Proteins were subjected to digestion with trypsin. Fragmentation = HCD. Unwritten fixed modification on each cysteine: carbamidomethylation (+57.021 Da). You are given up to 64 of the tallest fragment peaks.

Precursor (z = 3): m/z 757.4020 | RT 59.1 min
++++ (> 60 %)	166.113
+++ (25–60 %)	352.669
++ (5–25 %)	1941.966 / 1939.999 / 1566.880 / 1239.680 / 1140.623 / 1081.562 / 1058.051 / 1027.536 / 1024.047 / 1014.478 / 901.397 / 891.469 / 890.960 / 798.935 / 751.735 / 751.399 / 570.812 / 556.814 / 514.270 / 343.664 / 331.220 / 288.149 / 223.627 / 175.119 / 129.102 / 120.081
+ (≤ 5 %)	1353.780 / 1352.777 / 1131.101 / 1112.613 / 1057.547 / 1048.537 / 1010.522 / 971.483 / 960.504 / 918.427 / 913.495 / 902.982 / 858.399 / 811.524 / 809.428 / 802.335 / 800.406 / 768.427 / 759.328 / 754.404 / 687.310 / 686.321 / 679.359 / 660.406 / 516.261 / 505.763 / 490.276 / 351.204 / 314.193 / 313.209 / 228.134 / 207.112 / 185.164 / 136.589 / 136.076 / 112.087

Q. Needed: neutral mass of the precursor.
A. Evaluating 3 × (m/z − 1.00728) gives 2269.184 Da.

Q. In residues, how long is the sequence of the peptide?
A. Length: 18 residues.

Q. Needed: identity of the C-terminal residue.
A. R (arginine).

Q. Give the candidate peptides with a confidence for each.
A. FSVRYFLNLVLVDEEDRR (confidence 0.99)

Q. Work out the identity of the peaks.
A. 175.119 = y1, 331.220 = y2, 166.113 = y2^2, 223.627 = y3^2, 288.149 = y4^2, 352.669 = y5^2, 918.427 = y7, 516.261 = y8^2, 679.359 = y11^2, 809.428 = y13^2, 890.960 = y14^2, 490.276 = b4, 800.406 = b6, 913.495 = b7, 1027.536 = b8, 514.270 = b8^2, 1140.623 = b9, 570.812 = b9^2, 1239.680 = b10, 1352.777 = b11, 1566.880 = b13, 1939.999 = b16, 1048.537 = b17^2, 313.209 = y2-H2O, 314.193 = y2-NH3, 686.321 = y5-H2O, 687.310 = y5-NH3, 343.664 = y5-H2O^2, 802.335 = y6-NH3, 901.397 = y7-NH3, 1014.478 = y8-NH3, 960.504 = y15-NH3^2, 1010.522 = b8-NH3, 505.763 = b8-NH3^2, 207.112 = a2, 751.399 = precursor-H2O^3, 751.735 = precursor-NH3^3, 228.134 = internal LN, 112.087 = R-NH3 immonium, 120.081 = F immonium, 136.076 = Y immonium, 891.469 = y14^2 isotope, 1353.780 = b11 isotope